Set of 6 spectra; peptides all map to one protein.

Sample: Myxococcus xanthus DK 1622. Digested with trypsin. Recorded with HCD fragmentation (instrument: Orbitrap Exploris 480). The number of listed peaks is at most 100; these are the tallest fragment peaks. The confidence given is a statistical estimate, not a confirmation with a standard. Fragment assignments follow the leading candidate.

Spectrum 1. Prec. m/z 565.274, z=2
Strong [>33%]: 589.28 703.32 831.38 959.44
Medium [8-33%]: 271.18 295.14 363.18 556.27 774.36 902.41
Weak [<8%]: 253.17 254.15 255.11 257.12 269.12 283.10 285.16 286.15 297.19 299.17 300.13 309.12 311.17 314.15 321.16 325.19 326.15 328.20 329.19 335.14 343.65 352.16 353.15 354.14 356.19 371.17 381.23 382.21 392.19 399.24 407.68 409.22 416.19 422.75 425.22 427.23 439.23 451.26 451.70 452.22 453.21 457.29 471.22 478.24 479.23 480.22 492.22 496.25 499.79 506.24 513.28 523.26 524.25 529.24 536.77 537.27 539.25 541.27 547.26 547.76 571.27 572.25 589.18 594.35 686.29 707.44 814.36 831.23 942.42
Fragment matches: 363.18: y3, 492.22: y4, 589.28: y5, 703.32: y6, 352.16: y6++, 774.36: y7, 831.38: y8, 416.19: y8++, 902.41: y9, 959.44: y10, 480.22: y10++, 536.77: y11++, 299.17: b4, 356.19: b5, 427.23: b6, 541.27: b7, 571.27: y5-H2O, 572.25: y5-NH3, 686.29: y6-NH3, 343.65: y6-NH3++, 814.36: y8-NH3, 407.68: y8-NH3++, 471.22: y10-H2O++, 409.22: b6-H2O, 523.26: b7-H2O, 524.25: b7-NH3, 271.18: a4, 328.20: a5, 399.24: a6, 513.28: a7, 556.27: parent-H2O++, 257.12: internal GAGA, 314.15: internal AGAN, 537.27: y11++ M+1
Top hit: GLGAGANPEMGR
Confidence in the match: 0.99

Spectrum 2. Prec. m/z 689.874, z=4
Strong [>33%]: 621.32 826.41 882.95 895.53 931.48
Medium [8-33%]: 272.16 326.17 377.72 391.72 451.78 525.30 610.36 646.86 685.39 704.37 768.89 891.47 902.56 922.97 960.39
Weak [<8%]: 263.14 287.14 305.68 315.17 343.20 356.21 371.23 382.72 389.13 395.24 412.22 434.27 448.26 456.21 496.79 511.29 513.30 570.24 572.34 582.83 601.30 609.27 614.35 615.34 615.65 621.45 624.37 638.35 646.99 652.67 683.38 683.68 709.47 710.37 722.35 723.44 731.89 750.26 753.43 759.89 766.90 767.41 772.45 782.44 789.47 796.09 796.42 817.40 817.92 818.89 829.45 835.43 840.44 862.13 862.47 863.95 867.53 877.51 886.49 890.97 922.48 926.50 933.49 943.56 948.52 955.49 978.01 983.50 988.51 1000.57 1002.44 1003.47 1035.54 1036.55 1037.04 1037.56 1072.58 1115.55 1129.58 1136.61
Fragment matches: 789.47: y6, 395.24: y6++, 902.56: y7, 451.78: y7++, 582.83: y9++, 646.86: y10++, 704.37: y11++, 768.89: y12++, 826.41: y13++, 882.95: y14++, 931.48: y15++, 621.32: y15+++, 1036.55: y17++, 1129.58: y19++, 796.09: y20+++, 862.13: y22+++, 272.16: b3, 371.23: b4, 614.35: b6, 685.39: b7, 343.20: b7++, 782.44: b8, 391.72: b8++, 895.53: b9, 448.26: b9++, 496.79: b10++, 772.45: y6-NH3, 638.35: y10-NH3++, 759.89: y12-H2O++, 817.40: y13-H2O++, 922.48: y15-H2O++, 922.97: y15-NH3++, 382.72: b8-H2O++, 877.51: b9-H2O, 867.53: a9, 315.17: internal KDA, 326.17: internal PLD, 412.22: internal KDAP, 570.24: internal PLDED, 796.42: y20+++ M+1, 862.47: y22+++ M+1
Top hit: TAVVKDAPLPLDEDQFDIPTFLRR
Confidence in the match: 0.99

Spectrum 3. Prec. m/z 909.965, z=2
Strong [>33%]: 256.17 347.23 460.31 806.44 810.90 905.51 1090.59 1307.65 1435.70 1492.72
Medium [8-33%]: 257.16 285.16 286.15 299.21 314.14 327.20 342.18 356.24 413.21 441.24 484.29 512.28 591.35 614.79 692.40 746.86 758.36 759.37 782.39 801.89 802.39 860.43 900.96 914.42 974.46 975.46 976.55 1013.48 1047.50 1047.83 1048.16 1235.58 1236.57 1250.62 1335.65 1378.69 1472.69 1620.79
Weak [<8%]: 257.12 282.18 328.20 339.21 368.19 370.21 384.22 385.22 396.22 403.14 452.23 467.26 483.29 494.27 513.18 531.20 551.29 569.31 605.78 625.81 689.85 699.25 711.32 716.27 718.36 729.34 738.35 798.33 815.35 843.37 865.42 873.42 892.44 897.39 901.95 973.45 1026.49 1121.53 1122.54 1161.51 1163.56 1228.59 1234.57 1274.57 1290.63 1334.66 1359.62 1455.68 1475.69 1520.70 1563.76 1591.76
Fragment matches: 347.23: y3, 460.31: y4, 591.35: y5, 692.40: y6, 806.44: y7, 905.51: y8, 976.55: y9, 1090.59: y10, 1250.62: y11, 625.81: y11++, 1307.65: y12, 1378.69: y13, 689.85: y13++, 1435.70: y14, 718.36: y14++, 1492.72: y15, 746.86: y15++, 1563.76: y16, 782.39: y16++, 1620.79: y17, 810.90: y17++, 860.43: y18++, 256.17: b3, 327.20: b4, 384.22: b5, 441.24: b6, 512.28: b7, 569.31: b8, 729.34: b9, 843.37: b10, 914.42: b11, 1013.48: b12, 1228.59: b14, 1359.62: b15, 1472.69: b16, 1290.63: y12-NH3, 1475.69: y15-NH3, 738.35: y15-NH3++, 801.89: y17-H2O++, 802.39: y17-NH3++, 494.27: b7-H2O, 551.29: b8-H2O, 711.32: b9-H2O, 897.39: b11-NH3, 1455.68: b16-NH3, 299.21: a4, 484.29: a7, 900.96: parent-H2O++, 257.12: internal AGGA, 285.16: internal NAV, 403.14: internal AGC[Carbamidomethyl]N
Top hit: VVGAGGAGC[Carbamidomethyl]NAVNTMILSK
Confidence in the match: 0.99

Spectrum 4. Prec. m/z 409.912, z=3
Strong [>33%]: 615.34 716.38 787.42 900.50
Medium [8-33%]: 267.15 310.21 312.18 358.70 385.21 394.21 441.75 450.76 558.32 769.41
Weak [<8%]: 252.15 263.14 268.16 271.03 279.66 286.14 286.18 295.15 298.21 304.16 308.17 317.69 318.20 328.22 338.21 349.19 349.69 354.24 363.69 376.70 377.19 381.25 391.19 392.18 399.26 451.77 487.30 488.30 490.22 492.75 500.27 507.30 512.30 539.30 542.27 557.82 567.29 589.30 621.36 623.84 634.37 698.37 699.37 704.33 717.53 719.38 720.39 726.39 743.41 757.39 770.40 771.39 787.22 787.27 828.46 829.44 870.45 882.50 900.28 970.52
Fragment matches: 312.18: y2, 558.32: y4, 279.66: y4++, 615.34: y5, 308.17: y5++, 716.38: y6, 358.70: y6++, 787.42: y7, 394.21: y7++, 900.50: y8, 450.76: y8++, 507.30: y9++, 557.82: y10++, 328.22: b3, 295.15: y2-NH3, 698.37: y6-H2O, 699.37: y6-NH3, 349.69: y6-H2O++, 769.41: y7-H2O, 770.40: y7-NH3, 385.21: y7-H2O++, 882.50: y8-H2O, 441.75: y8-H2O++, 310.21: b3-H2O, 268.16: internal IAT-H2O, 286.18: internal IAT, 298.21: internal IIA, 399.26: internal TIIA
Top hit: ITIIATGFVHR
Confidence in the match: 0.99

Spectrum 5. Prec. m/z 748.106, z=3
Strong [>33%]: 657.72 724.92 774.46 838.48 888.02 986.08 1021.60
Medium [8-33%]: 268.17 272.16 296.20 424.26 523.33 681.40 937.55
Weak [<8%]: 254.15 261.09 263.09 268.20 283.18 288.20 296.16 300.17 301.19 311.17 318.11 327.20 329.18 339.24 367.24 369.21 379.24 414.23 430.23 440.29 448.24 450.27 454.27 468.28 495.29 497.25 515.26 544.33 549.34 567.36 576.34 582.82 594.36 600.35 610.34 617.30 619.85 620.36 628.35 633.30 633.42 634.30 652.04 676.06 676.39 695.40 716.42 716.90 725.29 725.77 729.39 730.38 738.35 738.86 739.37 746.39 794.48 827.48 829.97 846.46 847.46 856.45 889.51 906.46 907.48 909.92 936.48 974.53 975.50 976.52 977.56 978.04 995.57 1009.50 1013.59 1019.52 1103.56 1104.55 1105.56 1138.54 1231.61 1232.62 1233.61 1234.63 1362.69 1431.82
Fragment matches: 827.48: y8, 995.57: y10, 576.34: y11++, 619.85: y12++, 676.39: y13++, 724.92: y14++, 774.46: y15++, 838.48: y16++, 888.02: y17++, 937.55: y18++, 986.08: y19++, 657.72: y19+++, 1021.60: y20++, 681.40: y20+++, 272.16: b3, 369.21: b4, 468.28: b5, 567.36: b6, 695.40: b7, 794.48: b8, 977.56: y10-H2O, 1431.82: y14-NH3, 829.97: y16-NH3++, 254.15: b3-H2O, 450.27: b5-H2O, 549.34: b6-H2O, 440.29: a5, 268.17: internal VAP, 296.20: internal PVV, 327.20: internal VVQ, 367.24: internal VAPV, 424.26: internal PVVQ, 523.33: internal PVVQV, 620.36: y12++ M+1
Top hit: TVAPVVQVPLSRPAPSVLANAR
Confidence in the match: 0.99

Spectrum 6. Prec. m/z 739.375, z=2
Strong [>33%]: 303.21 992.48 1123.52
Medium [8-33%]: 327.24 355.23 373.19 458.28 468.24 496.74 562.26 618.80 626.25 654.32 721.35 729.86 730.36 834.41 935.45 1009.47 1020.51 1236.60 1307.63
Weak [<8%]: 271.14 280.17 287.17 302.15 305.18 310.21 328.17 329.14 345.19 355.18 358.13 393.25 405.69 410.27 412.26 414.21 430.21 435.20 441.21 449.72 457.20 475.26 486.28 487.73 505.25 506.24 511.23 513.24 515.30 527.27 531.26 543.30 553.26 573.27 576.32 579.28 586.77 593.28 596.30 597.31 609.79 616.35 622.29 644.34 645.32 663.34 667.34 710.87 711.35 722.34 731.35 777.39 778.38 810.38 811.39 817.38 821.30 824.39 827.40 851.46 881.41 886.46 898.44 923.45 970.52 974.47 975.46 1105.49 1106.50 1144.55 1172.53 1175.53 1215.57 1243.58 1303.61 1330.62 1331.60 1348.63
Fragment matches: 303.21: y2, 475.26: y4, 576.32: y5, 663.34: y6, 777.39: y7, 834.41: y8, 935.45: y9, 992.48: y10, 496.74: y10++, 1123.52: y11, 562.26: y11++, 1236.60: y12, 618.80: y12++, 1307.63: y13, 654.32: y13++, 710.87: y14++, 355.23: b4, 486.28: b5, 543.30: b6, 644.34: b7, 1175.53: b13, 817.38: y8-NH3, 974.47: y10-H2O, 975.46: y10-NH3, 487.73: y10-H2O++, 1105.49: y11-H2O, 1106.50: y11-NH3, 553.26: y11-H2O++, 609.79: y12-H2O++, 645.32: y13-H2O++, 327.24: a4, 458.28: a5, 515.30: a6, 616.35: a7, 730.36: parent-H2O++, 302.15: internal LMG, 373.19: internal ALMG
Top hit: GIALMGTGNSTGDKR
Confidence in the match: 0.99

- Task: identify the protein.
  Cell division protein FtsZ (ftsZ, Q1D0T7).

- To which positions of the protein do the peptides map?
  VVGAGGAGCNAVNTMILSK (15-33), GLGAGANPEMGR (67-78), GIALMGTGNSTGDKR (221-235), ITIIATGFVHR (308-318), TVAPVVQVPLSRPAPSVLANAR (325-346), TAVVKDAPLPLDEDQFDIPTFLRR (375-398).

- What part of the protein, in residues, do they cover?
  Sequence coverage: 103/405 residues, 25%.